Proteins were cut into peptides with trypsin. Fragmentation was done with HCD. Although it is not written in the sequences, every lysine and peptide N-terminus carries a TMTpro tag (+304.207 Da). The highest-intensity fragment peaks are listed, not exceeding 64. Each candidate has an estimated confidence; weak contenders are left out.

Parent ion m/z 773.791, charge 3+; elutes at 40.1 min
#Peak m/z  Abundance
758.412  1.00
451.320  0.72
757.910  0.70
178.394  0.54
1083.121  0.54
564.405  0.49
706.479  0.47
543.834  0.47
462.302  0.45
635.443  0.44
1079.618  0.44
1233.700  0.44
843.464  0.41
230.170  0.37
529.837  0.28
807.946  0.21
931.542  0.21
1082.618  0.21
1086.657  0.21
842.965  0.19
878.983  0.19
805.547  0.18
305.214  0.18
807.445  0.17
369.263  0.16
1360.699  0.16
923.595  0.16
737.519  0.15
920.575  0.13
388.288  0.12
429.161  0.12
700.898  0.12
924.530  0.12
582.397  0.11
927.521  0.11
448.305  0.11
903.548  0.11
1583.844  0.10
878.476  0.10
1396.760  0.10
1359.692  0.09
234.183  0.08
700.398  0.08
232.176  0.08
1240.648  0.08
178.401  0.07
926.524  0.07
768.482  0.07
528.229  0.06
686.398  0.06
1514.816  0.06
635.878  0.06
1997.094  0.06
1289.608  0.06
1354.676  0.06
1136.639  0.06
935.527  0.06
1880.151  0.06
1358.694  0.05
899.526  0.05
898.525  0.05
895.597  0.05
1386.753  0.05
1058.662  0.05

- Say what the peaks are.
  y1 +K (451.320); y2 +L (564.405); y3 +A (635.443); y4 +A (706.479); y5 +V (805.547); y6 +D (920.575); y8 +SE (1136.639); y9 +P (1233.700); y10 +Y (1396.760); b1 +K (737.519); b1^2 (369.263); b2 +W (923.595); b2^2 (462.302); b3 +Y (1086.657); b3^2 (543.834); b5^2 +PS (635.878); b6^2 +E (700.398); b7 +D (1514.816); b7^2 (757.910); b8^2 +V (807.445); b9^2 +A (842.965); b10^2 +A (878.476); y6-NH3 (903.548); a2 (895.597); a3 (1058.662); int PSED (429.161); int PSEDV (528.229); cleaved tag (305.214); b6^2 iso1 (700.898); b7^2 iso1 (758.412); b8^2 iso1 (807.946); b10^2 iso1 (878.983)

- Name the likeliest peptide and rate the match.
  KWYPSEDVAALK
Confidence: 99%

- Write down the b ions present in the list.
  b1, b2, b3, b5, b6, b7, b8, b9 and b10.

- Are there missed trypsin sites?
  1, namely after K1.

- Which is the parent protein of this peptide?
  Large ribosomal subunit protein eL6A (RPL6A, Q02326), residues 8 to 19.